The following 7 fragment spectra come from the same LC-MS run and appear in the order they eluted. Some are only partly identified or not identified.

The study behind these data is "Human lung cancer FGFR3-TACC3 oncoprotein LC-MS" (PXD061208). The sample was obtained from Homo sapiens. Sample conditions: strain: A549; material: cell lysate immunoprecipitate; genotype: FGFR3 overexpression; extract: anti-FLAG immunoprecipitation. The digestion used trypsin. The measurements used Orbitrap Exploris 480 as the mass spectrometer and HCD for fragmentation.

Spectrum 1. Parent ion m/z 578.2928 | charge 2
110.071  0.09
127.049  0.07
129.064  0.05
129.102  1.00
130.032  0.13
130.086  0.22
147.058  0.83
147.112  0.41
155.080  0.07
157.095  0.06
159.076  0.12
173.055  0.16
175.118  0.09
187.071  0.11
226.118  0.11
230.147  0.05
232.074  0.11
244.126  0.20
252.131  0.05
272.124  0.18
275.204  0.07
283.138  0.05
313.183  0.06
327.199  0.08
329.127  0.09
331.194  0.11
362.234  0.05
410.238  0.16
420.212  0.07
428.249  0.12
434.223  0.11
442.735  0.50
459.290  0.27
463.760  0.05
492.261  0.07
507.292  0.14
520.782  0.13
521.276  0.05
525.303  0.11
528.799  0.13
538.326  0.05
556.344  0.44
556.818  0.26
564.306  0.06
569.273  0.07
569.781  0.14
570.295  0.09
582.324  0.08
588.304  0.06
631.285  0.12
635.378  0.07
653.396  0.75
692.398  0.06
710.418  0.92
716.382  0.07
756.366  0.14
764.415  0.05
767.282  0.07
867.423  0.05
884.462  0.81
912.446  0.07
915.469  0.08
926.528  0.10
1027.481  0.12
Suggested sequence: unassigned

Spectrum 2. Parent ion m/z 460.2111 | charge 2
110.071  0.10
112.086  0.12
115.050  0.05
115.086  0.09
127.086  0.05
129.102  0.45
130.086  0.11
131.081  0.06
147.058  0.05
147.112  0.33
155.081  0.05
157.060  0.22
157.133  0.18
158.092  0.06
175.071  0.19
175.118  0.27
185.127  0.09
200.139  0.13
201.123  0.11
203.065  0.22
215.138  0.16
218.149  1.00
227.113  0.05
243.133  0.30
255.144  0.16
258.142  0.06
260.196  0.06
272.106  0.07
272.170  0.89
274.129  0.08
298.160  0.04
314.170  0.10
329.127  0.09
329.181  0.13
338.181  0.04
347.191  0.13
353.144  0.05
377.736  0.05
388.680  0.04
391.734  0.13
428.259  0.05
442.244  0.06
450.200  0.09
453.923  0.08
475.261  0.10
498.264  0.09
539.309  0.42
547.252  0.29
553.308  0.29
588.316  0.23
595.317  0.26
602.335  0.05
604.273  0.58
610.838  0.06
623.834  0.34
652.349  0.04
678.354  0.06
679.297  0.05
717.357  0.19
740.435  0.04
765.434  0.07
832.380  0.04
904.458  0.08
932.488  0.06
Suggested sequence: SDLGPC[+71.0371]EK
Estimated confidence: good, 90%
Matched peaks:
604.273,y5
129.102,y1-H2O
147.112,y1
547.252,y4
203.065,b2
175.071,a2
717.357,y6
130.086,y1-NH3
450.200,y3
329.127,internal-GPC[+71.0371]
274.129,y4++
258.142,y2-H2O
832.380,y7

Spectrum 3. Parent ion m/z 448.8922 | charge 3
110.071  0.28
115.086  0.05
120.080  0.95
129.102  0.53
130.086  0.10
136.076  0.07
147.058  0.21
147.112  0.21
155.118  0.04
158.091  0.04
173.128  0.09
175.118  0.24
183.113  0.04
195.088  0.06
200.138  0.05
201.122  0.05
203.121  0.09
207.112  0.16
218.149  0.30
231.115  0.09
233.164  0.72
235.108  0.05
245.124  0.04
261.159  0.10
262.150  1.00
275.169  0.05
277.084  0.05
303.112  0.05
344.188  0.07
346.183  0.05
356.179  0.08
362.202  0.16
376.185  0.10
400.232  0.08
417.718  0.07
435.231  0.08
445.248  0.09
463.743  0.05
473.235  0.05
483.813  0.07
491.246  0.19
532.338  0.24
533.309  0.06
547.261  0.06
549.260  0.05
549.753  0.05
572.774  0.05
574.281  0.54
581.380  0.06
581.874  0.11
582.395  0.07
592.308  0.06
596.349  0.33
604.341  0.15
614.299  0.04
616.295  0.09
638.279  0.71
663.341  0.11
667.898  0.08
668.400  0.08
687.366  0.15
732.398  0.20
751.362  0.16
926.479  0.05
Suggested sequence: LSSMGHQATGTVR
Estimated confidence: good, 90%
Matched peaks:
110.071,imm(H)
175.118,y1
732.398,y7
604.341,y6
616.295,y12++
173.128,a2
435.231,y8++
926.479,y9
201.122,b2
572.774,y11++
463.743,y9++
183.113,b2-H2O
158.091,y1-NH3
Apparently also in the isolation window: FIM(+15.99)ESGAK, 2+, precursor 449.72. Ions: y1 147.112, y2 218.149, b2 261.159, y3 275.169, y4 362.202, y5 491.246, y6 638.279, y7 751.362

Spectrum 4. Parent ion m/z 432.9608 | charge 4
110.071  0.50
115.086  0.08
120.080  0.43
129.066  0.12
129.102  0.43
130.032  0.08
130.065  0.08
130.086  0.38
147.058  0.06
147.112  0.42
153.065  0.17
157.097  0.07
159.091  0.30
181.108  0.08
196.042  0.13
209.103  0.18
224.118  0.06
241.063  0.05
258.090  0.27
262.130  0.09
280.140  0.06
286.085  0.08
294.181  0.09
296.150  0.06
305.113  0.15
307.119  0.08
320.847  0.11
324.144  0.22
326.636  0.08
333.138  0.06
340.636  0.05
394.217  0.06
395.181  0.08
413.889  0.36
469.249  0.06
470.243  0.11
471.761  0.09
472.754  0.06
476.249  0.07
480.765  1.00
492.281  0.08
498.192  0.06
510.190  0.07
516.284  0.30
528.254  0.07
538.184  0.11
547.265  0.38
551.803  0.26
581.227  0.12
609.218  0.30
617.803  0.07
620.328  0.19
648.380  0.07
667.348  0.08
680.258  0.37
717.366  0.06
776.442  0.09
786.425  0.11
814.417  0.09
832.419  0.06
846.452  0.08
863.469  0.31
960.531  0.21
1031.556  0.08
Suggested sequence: EC[+71.0371]WHAAPSQRPTFK
Estimated confidence: good, 90%
Matched peaks:
480.765,y8++
110.071,imm(H)
129.102,y1-H2O
120.080,imm(F)
147.112,y1
130.086,y1-NH3
680.258,b5-H2O
413.889,y11+++
863.469,y7
609.218,b4-H2O
516.284,y9++
159.091,imm(W)
551.803,y10++
324.144,internal-WH
960.531,y8
620.328,y11++
209.103,internal-HA
305.113,b4-H2O++
320.847,y8+++
471.761,y8-H2O++
294.181,y2
776.442,y6
286.085,b2-H2O
181.108,internal-HA-CO
395.181,internal-WHA
492.281,y4
1031.556,y9
667.348,internal-PSQRPT
846.452,y7-NH3
528.254,b13+++
648.380,y5
469.249,internal-PSQR
296.150,internal-WH-CO
280.140,internal-HAA
498.192,internal-C[+71.0371]WH
340.636,b5-H2O++

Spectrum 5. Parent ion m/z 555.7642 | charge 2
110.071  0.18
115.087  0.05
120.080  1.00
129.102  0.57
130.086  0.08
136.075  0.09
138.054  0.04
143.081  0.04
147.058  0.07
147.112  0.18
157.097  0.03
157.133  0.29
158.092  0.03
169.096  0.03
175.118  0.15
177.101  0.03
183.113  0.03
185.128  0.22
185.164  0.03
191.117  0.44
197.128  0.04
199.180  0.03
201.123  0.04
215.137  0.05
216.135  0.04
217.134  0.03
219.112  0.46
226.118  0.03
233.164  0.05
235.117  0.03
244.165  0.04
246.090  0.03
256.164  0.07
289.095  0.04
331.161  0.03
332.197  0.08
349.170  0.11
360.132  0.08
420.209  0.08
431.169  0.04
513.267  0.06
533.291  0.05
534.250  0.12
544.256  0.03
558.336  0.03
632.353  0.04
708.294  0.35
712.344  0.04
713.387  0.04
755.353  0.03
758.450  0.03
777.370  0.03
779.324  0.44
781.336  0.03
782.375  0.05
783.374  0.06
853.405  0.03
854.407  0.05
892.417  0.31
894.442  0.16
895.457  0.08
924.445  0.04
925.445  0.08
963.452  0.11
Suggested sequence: FALAC[+71.0371]NASDK
Estimated confidence: good, 90%
Matched peaks:
120.080,imm(F)
129.102,y1-H2O
219.112,b2
191.117,a2
779.324,y7
708.294,y6
892.417,y8
157.133,internal-AL-CO
185.128,internal-AL
147.112,y1
534.250,y5
963.452,y9
349.170,y3
130.086,y1-NH3
332.197,b3
420.209,y4
360.132,internal-AC[+71.0371]N
256.164,internal-ALA
289.095,internal-C[+71.0371]N
431.169,internal-AC[+71.0371]NA
246.090,internal-AC[+71.0371]
331.161,y3-H2O

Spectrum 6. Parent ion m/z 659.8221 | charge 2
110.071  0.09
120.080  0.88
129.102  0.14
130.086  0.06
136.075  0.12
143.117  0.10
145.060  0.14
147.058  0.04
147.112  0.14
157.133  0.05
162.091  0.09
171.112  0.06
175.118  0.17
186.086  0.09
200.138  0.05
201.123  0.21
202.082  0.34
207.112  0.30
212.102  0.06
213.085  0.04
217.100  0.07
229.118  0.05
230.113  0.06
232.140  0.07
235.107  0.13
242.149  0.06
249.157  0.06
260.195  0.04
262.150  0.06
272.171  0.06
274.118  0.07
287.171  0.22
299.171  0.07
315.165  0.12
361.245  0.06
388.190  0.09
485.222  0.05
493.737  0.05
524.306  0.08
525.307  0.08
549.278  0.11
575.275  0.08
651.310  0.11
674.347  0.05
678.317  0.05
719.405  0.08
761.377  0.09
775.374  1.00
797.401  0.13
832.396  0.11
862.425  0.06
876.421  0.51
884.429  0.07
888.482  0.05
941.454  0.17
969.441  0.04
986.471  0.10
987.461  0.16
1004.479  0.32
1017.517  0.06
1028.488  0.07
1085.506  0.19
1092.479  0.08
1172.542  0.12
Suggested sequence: SGGLQTPEC[+71.0371]LSR
Estimated confidence: good, 90%
Matched peaks:
775.374,y6
876.421,y7
202.082,b3
1004.479,y8
287.171,a4
175.118,y1
987.461,y8-NH3
145.060,b2
315.165,b4
651.310,p-NH3++
549.278,y4
986.471,y8-H2O
388.190,y6++
299.171,internal-GLQ
262.150,y2
678.317,y5
493.737,y8-H2O++

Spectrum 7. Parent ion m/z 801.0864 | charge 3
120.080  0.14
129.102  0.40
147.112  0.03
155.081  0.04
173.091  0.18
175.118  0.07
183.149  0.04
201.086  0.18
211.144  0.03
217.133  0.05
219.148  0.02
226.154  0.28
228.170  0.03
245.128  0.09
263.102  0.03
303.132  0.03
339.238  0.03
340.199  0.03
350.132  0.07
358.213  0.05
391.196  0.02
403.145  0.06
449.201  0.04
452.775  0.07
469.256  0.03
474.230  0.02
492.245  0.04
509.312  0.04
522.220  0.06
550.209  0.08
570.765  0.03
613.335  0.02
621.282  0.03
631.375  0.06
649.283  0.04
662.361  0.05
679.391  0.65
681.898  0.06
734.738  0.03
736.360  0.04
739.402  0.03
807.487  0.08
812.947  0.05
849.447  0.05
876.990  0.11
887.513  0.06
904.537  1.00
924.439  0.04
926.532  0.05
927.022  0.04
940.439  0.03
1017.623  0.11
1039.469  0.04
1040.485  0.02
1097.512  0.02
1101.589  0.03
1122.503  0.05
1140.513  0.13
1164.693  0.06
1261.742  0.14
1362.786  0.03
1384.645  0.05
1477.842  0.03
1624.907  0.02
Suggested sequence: AESDFVKFDTPFLPKPLFFR
Estimated confidence: firm, 99%
Matched peaks:
904.537,y7
679.391,y5
226.154,internal-PK
201.086,b2
173.091,a2
1261.742,y10
120.080,imm(F)
1140.513,b10
1017.623,y8
876.990,y14++
245.128,internal-PF
807.487,y6
550.209,b5
452.775,y7++
175.118,y1
350.132,internal-SDF
403.145,b4
522.220,a5
681.898,y11++
1164.693,y9
631.375,y10++
887.513,y7-NH3
217.133,internal-PF-CO
358.213,internal-PFL
1384.645,b12
812.947,y13++
662.361,y5-NH3
1122.503,b10-H2O
926.532,y15++
492.245,internal-KFDT
509.312,y8++
1039.469,b9
649.283,b6
183.149,internal-LP-CO
449.201,internal-SDFV
924.439,b8
340.199,y5++
1477.842,y12
211.144,internal-LP
1362.786,y11
739.402,y12++
570.765,b10++
339.238,internal-LPK
228.170,internal-VK
263.102,internal-DF
469.256,y3
391.196,internal-KFD
1624.907,y13